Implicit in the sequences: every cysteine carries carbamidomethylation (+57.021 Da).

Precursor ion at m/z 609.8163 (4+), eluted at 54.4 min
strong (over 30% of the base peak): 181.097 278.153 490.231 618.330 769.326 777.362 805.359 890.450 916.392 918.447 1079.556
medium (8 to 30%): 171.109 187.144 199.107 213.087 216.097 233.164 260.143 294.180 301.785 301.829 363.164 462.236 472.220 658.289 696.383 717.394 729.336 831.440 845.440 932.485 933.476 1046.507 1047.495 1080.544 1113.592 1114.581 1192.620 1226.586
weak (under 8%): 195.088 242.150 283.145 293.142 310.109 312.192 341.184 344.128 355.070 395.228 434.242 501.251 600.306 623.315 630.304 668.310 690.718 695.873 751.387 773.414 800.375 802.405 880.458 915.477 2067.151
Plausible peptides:
1) HGDKGYFIQPTIFTNVKPDMK: very high, 99%
Modifications: none; Elemental formula: C112H170N28O31S; Mass error: +2.2 ppm; Share of listed intensity explained: 65%; Backbone bonds with an ion: 13 of 20; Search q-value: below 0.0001; Protein match: Aldehyde dehydrogenase (SMACR_08869, A0A8S8ZEQ2); Position in protein: 372-392; Taxon: Sordaria macrospora; Order not fixed by the main ion series: H1-G2, K4-Y6, P10-I12, P18-D19, M20-K21
Peak annotations:
internal PT-H2O 181.097
b2 195.088
internal PT 199.107
internal PD 213.087
internal TN 216.097
internal IQ 242.150
y2-H2O 260.143
y2 278.153
internal PTI-H2O 294.180
b3 310.109
internal PTI 312.192
internal KPD 341.184
internal PDM 344.128
internal FTN 363.164
internal FTNV 462.236
y4-H2O 472.220
y4 490.231
y5 618.330
b6 658.289
y12++ 695.873
y6 717.394
y13-NH3++ 751.387
a7 777.362
b7 805.359
y7 831.440
a8 890.450
b8 918.447
y8 932.485
b9 1046.507
y9 1079.556
b11-H2O 1226.586

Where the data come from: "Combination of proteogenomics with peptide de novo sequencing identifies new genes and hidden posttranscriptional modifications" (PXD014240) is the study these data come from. Biological source: Sordaria macrospora. Sample conditions: strain: R19027 (wild type); genotype: wild type; genome: PRJNA391581; material: mycelium; time: 7 days; medium: BMM liquid medium; method: trypsin digestion, pH 8. Proteins were proteolysed with trypsin.